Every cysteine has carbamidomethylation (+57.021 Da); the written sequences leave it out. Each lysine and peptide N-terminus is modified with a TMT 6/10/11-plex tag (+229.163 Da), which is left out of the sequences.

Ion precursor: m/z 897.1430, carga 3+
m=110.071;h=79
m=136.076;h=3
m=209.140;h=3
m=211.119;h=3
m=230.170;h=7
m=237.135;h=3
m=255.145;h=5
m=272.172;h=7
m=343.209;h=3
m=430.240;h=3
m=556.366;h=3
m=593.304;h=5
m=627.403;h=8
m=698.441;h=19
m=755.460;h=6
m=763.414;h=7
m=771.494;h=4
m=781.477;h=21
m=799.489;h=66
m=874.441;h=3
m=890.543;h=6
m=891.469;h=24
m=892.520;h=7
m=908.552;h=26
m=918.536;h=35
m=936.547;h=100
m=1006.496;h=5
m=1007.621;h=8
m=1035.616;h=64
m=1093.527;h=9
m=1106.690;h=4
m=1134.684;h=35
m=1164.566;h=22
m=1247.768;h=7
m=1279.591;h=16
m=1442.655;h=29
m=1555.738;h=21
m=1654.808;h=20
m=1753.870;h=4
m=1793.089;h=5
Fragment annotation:
272.172 y2
343.209 y3
430.240 y4
593.304 y5
763.414 y7
891.469 y8
1006.496 y9
1093.527 y10
1164.566 y11
1279.591 y12
1442.655 y13
1555.738 y14
1654.808 y15
1753.870 y16
556.366 b4
627.403 b5
698.441 b6
799.489 b7
936.547 b8
1035.616 b9
1134.684 b10
1247.768 b11
255.145 y2-NH3
874.441 y8-NH3
781.477 b7-H2O
918.536 b8-H2O
771.494 a7
908.552 a8
1007.621 a9
1106.690 a10
209.140 internal-HV-CO
237.135 internal-HV
110.071 Imm-H
136.076 Imm-Y
230.170 intact tag
Candidate: LGVGAATHVVIYDASDQGLYSAPR (confident, 99%)
Modified residues: only the fixed ones
Precursor mass error: -0.1 ppm
Explained intensity: 96%
Bond coverage: 18 of 23
From protein: 3-mercaptopyruvate sulfurtransferase (MPST, P25325)
Residues: 89-112
Precursor neutral mass: 2688.407 Da
Order not fixed by the main ion series: L1-G4, G18-L19, P23-R24

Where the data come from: The sample material stems from Homo sapiens. Conditions of this sample: material: esophageal biopsy; multiplexed: Barrett's esophagus, paired adjacent normal and non-Barrett's control biopsies. Peptides were produced with trypsin as the protease. Acquisition was done on Q Exactive HF-X. Where isotope peaks gave a fragment's charge, it was converted to its singly charged m/z.